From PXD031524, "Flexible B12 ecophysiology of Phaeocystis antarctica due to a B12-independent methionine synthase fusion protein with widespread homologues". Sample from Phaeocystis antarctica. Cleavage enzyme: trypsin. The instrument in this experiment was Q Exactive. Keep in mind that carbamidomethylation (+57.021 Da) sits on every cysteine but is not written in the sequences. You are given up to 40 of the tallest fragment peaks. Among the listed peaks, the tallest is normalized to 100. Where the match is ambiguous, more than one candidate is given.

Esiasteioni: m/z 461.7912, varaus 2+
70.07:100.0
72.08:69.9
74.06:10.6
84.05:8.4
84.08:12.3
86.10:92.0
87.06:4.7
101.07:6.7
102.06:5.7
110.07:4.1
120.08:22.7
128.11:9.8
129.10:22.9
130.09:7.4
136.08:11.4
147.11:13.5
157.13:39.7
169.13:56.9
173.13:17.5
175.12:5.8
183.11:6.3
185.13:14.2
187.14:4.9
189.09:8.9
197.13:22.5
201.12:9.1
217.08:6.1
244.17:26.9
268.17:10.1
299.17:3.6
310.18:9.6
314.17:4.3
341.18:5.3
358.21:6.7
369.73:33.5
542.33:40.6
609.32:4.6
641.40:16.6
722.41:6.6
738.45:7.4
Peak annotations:
70.07	imm(P)
86.10	imm(L/I)
72.08	imm(V)
169.13	PV-CO internal
542.33	y5
157.13	a2
369.73	y7 2+
244.17	y2
129.10	y1-H2O
197.13	PV internal
641.40	y6
185.13	b2
147.11	y1
84.08	imm(K-NH3)
268.17	PVA internal
130.09	y1-NH3
738.45	y7
358.21	y3
341.18	y3-NH3
87.06	imm(N)
299.17	ALN internal
Match: ALPVALNPK
Certainty: confident, 99%
Alternative assignments: n/a
PTMs: none | Explained intensity: 79% | Backbone bonds with an ion: 6 of 8 | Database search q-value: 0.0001 | Protein: Uncharacterized protein (PANT1444_LOCUS8944, A0A7S0ELE4) | Taxon: Phaeocystis antarctica | Order not shown by the fragments: A1-L2, A5-L6